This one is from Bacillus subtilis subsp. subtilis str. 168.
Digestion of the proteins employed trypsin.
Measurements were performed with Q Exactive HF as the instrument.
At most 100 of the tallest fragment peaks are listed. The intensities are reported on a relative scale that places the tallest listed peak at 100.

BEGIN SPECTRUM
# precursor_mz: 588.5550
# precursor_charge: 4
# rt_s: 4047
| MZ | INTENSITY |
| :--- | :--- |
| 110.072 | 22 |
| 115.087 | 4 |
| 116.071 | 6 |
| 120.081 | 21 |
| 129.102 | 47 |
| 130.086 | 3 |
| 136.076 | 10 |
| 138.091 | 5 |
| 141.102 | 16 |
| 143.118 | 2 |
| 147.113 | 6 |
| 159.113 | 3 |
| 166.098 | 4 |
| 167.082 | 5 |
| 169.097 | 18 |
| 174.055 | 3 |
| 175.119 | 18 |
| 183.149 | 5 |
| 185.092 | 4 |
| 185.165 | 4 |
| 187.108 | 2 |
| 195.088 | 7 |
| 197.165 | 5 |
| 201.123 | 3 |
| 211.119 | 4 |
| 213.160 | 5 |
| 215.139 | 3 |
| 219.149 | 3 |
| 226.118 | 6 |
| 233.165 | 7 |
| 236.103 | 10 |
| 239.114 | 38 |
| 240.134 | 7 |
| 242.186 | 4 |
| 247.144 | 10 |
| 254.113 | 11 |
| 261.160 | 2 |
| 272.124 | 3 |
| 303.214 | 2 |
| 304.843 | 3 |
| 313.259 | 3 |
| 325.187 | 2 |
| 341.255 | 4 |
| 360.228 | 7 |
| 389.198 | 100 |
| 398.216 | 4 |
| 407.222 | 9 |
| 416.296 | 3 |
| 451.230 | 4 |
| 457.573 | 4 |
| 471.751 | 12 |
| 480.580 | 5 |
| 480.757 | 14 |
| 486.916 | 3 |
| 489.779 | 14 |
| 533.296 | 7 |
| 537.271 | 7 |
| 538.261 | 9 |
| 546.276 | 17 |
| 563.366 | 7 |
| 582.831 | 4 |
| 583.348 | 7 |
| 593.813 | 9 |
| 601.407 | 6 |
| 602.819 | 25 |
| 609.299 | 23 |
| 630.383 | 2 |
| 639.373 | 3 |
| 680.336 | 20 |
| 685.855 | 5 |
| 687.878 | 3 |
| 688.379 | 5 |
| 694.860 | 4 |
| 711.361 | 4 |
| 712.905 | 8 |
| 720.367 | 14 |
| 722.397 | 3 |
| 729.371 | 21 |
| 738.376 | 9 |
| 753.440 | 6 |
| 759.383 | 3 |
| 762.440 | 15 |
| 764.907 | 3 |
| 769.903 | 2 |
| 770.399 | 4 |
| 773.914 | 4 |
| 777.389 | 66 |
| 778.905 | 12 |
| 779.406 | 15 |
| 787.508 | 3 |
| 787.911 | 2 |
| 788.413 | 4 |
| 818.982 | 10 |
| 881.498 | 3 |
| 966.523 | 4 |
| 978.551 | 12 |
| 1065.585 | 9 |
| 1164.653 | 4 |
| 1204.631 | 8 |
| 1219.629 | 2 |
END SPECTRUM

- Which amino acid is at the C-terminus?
  Residue: arginine (R).

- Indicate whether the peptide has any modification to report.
  No, none.

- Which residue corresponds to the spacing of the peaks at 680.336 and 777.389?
  A residue mass of 97.053, that of proline (P), matches the observed gap of 97.053.

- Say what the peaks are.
  110.072 [imm H]; 120.081 [imm F]; 141.102 [internal-PA-CO]; 159.113 [internal-SV-CO]; 167.082 [internal-PS-H2O]; 169.097 [internal-PA]; 175.119 [y1]; 185.092 [internal-PS]; 187.108 [internal-SV]; 211.119 [a2]; 226.118 [y3++]; 239.114 [b2]; 240.134 [internal-PAA]; 254.113 [internal-PSS-H2O]; 272.124 [internal-PSS]; 325.187 [internal-PLN]; 389.198 [y7++]; 398.216 [b7-H2O++]; 407.222 [b7++]; 451.230 [y3]; 471.751 [b8-H2O++]; 480.757 [b8++]; 537.271 [b9-H2O++]; 538.261 [y4]; 546.276 [b9++]; 593.813 [b10-H2O++]; 602.819 [b10++]; 609.299 [y5]; 680.336 [y6]; 685.855 [b12-H2O++]; 694.860 [b12++]; 722.397 [internal-PLNIHF]; 729.371 [b13-H2O++]; 738.376 [b13++]; 759.383 [y7-H2O]; 777.389 [y7]; 778.905 [b14-H2O++]; 779.406 [b14-H2O++ iso1]; 787.911 [b14++]; 788.413 [b14++ iso1]; 1204.631 [b10]

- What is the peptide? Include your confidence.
  HTPLNIHFMLPSSVPAASFER
ID confidence: high
Competing matches: n/a